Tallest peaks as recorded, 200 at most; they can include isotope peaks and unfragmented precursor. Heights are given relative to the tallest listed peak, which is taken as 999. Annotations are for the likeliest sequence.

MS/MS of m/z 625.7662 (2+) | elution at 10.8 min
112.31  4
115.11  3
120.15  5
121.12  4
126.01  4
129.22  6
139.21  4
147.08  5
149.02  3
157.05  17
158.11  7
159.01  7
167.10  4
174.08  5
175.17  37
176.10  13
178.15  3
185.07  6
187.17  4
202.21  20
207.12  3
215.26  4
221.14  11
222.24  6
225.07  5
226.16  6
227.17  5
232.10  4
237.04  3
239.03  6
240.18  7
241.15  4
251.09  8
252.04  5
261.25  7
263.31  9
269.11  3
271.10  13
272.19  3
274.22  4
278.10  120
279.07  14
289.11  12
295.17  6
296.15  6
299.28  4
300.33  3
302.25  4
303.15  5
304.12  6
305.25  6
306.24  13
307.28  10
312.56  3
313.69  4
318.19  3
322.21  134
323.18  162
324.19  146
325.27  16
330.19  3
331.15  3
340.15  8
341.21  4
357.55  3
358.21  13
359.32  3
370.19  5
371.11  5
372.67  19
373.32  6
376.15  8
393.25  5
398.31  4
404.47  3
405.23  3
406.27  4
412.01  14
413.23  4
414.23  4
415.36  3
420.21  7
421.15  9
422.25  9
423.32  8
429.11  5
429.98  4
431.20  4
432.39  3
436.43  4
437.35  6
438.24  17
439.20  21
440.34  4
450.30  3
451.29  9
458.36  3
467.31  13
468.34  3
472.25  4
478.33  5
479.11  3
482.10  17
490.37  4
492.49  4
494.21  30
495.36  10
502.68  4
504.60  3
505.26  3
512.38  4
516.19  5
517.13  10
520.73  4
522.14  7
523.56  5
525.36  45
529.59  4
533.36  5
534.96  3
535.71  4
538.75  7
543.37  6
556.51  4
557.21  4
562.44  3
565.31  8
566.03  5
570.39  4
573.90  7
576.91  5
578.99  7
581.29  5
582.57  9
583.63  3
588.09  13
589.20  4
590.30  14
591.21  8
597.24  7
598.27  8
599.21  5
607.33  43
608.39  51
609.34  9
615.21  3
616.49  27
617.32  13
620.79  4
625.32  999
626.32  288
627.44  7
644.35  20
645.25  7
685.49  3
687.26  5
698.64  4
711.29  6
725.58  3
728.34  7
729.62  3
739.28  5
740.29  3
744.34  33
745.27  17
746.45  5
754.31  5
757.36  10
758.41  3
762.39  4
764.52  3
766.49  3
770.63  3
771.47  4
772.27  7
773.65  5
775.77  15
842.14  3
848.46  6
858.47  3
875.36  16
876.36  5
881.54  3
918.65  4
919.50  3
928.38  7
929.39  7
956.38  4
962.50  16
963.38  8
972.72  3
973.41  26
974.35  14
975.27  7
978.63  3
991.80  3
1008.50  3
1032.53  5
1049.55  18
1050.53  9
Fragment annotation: y1+ (175.17) | y2+ (278.10) | y3+ (393.25) | y4+ (494.21) | y5+ (607.33) | y6+ (744.34) | y6++ (372.67) | y7+ (875.36) | y7++ (438.24) | y8+ (962.50) | y9+ (1049.55) | y9++ (525.36) | b2+ (202.21) | b3+ (289.11) | b6+ (644.35) | b7+ (757.36) | b9+ (973.41) | y1-H2O+ (157.05) | y5-NH3+ (590.30) | b2-NH3+ (185.07) | b3-H2O+ (271.10) | b4-H2O+ (358.21) | b9-NH3+ (956.38) | a2+ (174.08) | b4-H2O+ 13C (359.32) | y4+ 13C (495.36) | b6+ 13C (645.25) | y6+ 13C (745.27) | b7+ 13C (758.41) | y7+ 13C (876.36) | y8+ 13C (963.38) | b9+ 13C (974.35) | y9+ 13C (1050.53)
Hits:
1. SNSSMHITDCR, high
Molecular formula: C47H79N17O19S2 | Monoisotopic mass: 1249.5180 Da | Precursor mass error: -0.1 ppm | Bonds covered: 9 of 10

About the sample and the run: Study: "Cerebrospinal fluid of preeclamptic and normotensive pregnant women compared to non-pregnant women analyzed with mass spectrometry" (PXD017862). The sample originates from Homo sapiens. Recorded for this sample: material: cerebrospinal fluid. Protein cleavage by trypsin. Spectra from Orbitrap Fusion Lumos, fragmentation method HCD. Fragments were measured at unit resolution, so match them within 0.5 m/z.